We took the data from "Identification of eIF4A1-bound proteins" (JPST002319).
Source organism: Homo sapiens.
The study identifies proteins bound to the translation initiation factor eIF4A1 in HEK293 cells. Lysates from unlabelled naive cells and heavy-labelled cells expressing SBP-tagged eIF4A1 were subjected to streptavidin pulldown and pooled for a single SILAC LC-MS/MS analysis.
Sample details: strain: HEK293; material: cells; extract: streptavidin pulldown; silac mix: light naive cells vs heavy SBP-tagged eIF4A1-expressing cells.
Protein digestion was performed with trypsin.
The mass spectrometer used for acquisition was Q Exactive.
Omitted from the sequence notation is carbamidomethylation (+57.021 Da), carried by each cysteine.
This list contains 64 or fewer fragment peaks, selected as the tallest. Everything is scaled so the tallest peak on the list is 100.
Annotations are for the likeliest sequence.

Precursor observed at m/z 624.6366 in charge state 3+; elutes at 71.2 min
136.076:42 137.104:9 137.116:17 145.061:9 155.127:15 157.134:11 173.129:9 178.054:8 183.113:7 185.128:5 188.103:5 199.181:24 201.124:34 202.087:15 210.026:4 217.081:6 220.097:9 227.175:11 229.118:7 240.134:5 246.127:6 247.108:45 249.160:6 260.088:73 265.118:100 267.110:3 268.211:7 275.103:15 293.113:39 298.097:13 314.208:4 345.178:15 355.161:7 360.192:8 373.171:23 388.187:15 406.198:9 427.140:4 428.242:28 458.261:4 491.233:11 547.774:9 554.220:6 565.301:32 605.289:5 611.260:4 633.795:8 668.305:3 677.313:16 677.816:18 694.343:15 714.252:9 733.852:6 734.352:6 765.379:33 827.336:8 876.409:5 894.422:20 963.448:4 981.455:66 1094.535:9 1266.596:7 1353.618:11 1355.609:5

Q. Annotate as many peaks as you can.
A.
m/z 265.118: a2
m/z 260.088: SGD internal
m/z 981.455: y8
m/z 136.076: imm(Y)
m/z 293.113: b2
m/z 201.124: LS internal
m/z 765.379: y6
m/z 565.301: y4
m/z 428.242: y3
m/z 199.181: LL-CO internal
m/z 373.171: LSGD internal
m/z 894.422: y7
m/z 677.816: y12++ iso1
m/z 137.116: y1-H2O
m/z 677.313: y12++
m/z 694.343: y5
m/z 388.187: b3-H2O
m/z 155.127: y1
m/z 275.103: b2-H2O
m/z 298.097: HC internal
m/z 491.233: y8++
m/z 1353.618: y12
m/z 227.175: LL internal
m/z 145.061: SG internal
m/z 547.774: y9++
m/z 173.129: LS-CO internal
m/z 1094.535: y9
m/z 406.198: b3
m/z 633.795: y11++
m/z 268.211: y2
m/z 229.118: DI internal
m/z 183.113: LS-H2O internal
m/z 1266.596: y11
m/z 734.352: y13++ iso1
m/z 217.081: SE internal
m/z 733.852: y13++
m/z 605.289: y10++
m/z 876.409: y7-H2O
m/z 963.448: y8-H2O
m/z 314.208: LLS internal
m/z 427.140: EHC internal
m/z 668.305: y12-H2O++
m/z 267.110: EH internal

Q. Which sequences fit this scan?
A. EYLLSGDISEAEHCLK(+8)
Probability: 0.99
Close rivals: -

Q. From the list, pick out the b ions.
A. b2 and b3.